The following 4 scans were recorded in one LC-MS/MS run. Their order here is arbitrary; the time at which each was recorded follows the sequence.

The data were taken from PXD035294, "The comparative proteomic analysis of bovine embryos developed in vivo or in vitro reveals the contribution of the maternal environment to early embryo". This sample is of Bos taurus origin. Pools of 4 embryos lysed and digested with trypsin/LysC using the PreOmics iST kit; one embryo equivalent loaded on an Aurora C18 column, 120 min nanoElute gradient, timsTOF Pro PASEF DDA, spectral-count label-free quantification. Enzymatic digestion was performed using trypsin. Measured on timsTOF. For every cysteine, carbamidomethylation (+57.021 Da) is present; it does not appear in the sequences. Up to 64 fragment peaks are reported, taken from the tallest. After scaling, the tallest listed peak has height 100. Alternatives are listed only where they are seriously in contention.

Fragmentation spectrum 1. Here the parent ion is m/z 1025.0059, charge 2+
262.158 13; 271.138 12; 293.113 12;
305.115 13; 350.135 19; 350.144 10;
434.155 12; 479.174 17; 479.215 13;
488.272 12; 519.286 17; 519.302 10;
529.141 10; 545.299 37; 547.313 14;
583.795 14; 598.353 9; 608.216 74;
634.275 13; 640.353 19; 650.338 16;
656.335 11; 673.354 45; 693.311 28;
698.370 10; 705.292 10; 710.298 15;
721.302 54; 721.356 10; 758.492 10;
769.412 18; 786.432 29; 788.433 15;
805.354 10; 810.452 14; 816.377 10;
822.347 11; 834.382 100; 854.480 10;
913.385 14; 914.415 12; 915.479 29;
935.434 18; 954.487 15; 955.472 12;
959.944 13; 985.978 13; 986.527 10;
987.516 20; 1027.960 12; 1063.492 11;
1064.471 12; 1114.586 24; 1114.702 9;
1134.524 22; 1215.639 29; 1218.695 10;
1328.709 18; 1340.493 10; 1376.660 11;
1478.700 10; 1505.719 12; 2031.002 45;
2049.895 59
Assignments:
293.113: int. YE
350.135: b_3
479.174: b_4
488.272: y_4
545.299: y_5
608.216: b_5
656.335: y_6-NH3
673.354: y_6
721.302: b_6
769.412: y_7-NH3
786.432: y_7
816.377: b_7-H2O
834.382: b_7
915.479: y_8
935.434: b_8
986.527: y_9
1063.492: b_9
1114.586: y_10
1134.524: b_10
1215.639: y_11
1328.709: y_12
1376.660: b_12
Peptide: DAYEELLTQAEIQGNINK
Confidence in the match: almost certain
Alternative assignments: none in contention
Retention time: 76.2 min

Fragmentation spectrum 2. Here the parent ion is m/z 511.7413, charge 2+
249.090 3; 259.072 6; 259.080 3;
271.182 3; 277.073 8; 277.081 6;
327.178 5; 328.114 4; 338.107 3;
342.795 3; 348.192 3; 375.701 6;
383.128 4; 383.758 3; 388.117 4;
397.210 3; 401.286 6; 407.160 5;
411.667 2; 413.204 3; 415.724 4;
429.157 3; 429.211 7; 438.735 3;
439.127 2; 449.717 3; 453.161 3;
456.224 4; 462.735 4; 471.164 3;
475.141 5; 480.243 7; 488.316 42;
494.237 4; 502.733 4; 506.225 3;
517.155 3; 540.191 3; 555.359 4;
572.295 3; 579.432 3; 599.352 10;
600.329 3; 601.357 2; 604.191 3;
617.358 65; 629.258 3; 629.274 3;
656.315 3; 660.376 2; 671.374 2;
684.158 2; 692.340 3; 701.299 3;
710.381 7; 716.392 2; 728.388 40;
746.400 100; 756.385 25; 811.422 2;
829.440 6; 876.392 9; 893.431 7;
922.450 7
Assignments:
249.090: a_2
259.072: b_2-H2O
277.081: b_2
388.117: b_3-H2O
401.286: y_3
488.316: y_4
502.733: p-H2O++
517.155: b_4-H2O
599.352: y_5-H2O
600.329: y_5-NH3
604.191: b_5-H2O
617.358: y_5
728.388: y_6-H2O
746.400: y_6
829.440: y_7-CH4SO
893.431: y_7
Peptide: [+42.0106]-SM[+15.9949]EESIIR
Confidence in the match: almost certain
Alternative assignments: none in contention
Retention time: 36.6 min

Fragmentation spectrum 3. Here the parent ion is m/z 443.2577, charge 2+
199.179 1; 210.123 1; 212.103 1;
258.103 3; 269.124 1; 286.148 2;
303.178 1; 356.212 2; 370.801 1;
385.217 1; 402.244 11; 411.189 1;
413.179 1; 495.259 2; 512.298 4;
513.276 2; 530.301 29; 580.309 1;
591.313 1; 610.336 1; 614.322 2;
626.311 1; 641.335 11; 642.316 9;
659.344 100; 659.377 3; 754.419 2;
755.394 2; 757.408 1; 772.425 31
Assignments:
199.179: a_2
286.148: y_2-NH3
303.178: y_2
356.212: b_3
385.217: y_3-NH3
402.244: y_3
513.276: y_4-NH3
530.301: y_4
641.335: y_5-H2O
642.316: y_5-NH3
659.344: y_5
754.419: y_6-H2O
755.394: y_6-NH3
772.425: y_6
Peptide: LLEQVQR
Confidence in the match: almost certain
Alternative assignments: none in contention
Retention time: 19.1 min

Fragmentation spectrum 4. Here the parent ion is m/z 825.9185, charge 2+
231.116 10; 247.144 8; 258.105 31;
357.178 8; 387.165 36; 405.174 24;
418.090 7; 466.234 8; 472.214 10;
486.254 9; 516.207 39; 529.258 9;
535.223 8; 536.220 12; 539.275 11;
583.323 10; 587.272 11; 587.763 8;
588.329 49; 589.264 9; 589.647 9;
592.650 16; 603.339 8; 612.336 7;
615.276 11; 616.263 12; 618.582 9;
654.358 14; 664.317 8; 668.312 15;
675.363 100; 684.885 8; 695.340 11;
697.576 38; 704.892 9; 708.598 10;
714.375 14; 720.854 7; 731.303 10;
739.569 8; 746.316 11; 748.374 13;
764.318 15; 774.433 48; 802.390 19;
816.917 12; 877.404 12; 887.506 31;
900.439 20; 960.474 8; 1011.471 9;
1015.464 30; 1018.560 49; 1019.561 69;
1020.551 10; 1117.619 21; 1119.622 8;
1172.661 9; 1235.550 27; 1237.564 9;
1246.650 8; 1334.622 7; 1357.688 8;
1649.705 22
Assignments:
231.116: int. VM
258.105: int. QE
387.165: b_3-H2O
405.174: b_3
516.207: b_4-H2O
588.329: y_6
615.276: b_5-H2O
616.263: b_5-NH3
675.363: y_7
746.316: b_6-H2O
764.318: b_6
774.433: y_8
816.917: p-H2O++
877.404: b_7
887.506: y_9
1018.560: y_10
1117.619: y_11
1246.650: y_12
1357.688: y_13-NH3
Peptide: EFQEVMLVSGELAAK
Confidence in the match: almost certain
Alternative assignments: none in contention
Retention time: 74.7 min